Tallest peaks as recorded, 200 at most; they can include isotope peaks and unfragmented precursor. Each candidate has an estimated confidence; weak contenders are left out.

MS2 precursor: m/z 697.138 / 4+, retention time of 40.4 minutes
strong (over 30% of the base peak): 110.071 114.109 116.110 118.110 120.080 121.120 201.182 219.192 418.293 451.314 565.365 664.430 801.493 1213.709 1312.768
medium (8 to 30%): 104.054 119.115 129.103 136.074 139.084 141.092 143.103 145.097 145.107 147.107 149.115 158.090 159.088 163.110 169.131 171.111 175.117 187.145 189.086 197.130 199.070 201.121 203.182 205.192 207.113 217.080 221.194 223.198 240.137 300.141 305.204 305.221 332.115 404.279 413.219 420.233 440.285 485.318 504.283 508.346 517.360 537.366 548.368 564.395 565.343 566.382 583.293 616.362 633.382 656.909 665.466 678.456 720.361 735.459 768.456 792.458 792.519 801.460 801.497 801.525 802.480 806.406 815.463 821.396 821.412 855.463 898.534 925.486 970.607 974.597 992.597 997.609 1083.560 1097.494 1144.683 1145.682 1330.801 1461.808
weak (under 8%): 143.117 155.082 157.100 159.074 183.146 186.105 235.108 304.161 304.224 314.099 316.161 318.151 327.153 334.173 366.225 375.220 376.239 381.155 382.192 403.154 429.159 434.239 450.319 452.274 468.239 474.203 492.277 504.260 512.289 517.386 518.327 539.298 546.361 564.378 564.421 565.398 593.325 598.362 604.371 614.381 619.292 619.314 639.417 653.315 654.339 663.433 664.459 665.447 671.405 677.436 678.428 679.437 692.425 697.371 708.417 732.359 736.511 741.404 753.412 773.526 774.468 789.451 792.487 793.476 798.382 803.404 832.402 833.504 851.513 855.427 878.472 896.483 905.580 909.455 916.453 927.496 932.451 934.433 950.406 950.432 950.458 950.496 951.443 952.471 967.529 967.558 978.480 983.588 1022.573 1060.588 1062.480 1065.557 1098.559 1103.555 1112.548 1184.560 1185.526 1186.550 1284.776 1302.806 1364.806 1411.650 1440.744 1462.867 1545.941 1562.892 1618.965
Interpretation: [iTRAQ8plex]-VIFHPVFSVMVSASEDATIK[iTRAQ8plex] (prob. 99%)
Modified residues: an iTRAQ 8-plex tag on the N-terminus and an iTRAQ 8-plex tag on K20; Formula: C114[13C]14H205N29[15N]2O35S; Share of listed intensity explained: 32%; Cleavages seen: 14 of 19; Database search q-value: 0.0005; Species: Felis catus; Observed mass: 2784.523 Da; Order not fixed by the main ion series: V11-E15, D16-A17
Labelled peaks: 104.054 is Imm-M; 110.071 is Imm-H; 114.109 is reporter; 116.110 is reporter; 118.110 is reporter; 119.115 is reporter; 121.120 is reporter; 316.161 is int(VFS-H2O); 334.173 is int(VFS); 404.279 is b1; 451.314 is y1; 517.360 is b2; 564.395 is y2; 616.362 is b8^2; 654.339 is y10-NH3^2; 664.430 is b3; 665.447 is y3; 801.493 is b4; 815.463 is b12-H2O^2; 833.504 is y5-H2O; 851.513 is y5; 898.534 is b5; 997.609 is b6; 1144.683 is b7; 1145.682 is b7+i; 1213.709 is b8-H2O; 1312.768 is b9-H2O; 1330.801 is b9; 1461.808 is b10

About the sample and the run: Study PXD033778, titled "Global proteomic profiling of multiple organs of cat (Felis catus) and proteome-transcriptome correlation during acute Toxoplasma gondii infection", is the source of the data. organism=Felis catus. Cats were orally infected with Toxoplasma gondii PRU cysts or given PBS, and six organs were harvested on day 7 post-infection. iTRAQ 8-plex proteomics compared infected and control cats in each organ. The proteins were cleaved with trypsin. MS/MS acquired on TripleTOF 5600.